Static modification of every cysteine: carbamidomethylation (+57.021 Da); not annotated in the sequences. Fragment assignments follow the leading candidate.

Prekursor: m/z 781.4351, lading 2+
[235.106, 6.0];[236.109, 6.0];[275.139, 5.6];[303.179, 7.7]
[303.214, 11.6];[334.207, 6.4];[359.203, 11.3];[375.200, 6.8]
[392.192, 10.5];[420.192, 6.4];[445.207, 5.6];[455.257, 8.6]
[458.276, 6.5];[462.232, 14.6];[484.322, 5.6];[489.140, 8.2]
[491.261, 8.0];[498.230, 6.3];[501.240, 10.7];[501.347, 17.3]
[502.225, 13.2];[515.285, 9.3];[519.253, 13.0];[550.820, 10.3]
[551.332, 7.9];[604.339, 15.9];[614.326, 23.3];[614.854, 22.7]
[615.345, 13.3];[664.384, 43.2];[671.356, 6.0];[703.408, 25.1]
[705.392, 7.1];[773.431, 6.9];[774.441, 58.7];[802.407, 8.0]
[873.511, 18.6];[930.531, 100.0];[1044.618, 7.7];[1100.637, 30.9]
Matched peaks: y9+ (930.531), y7+ (774.441), y13++ (664.384), y11+ (1100.637), y6+ (703.408), b6-H2O+ (614.326), y12++ (614.854), y8+ (873.511), y4+ (501.347), b4+ (462.232), b5-NH3+ (502.225), b5+ (519.253), y2+ (303.214), b5-H2O+ (501.240), y11++ (550.820), a5+ (491.261), internal FVQ (375.200), b2+ (235.106), b4-NH3+ (445.207), y4-NH3+ (484.322)
Candidate: SFVQGLGVASDVVRK (prob. 0.99)
Cleavages seen: 10 of 14; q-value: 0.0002; Protein: Glypican-1 (GPC1, P35052); Species: Homo sapiens; Neutral mass: 1560.856 Da; Order taken from the database: S1-F2, S10-D11, R14-K15

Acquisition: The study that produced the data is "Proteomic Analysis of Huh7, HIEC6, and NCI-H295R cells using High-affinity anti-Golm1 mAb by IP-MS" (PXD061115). This one is from Homo sapiens. Experimental condition: strain: HIEC-6; treatment: control IgG pull-down; extract: immunoprecipitation. The proteins had been digested by trypsin. Which instrument? Bruker Daltonics timsTOF series.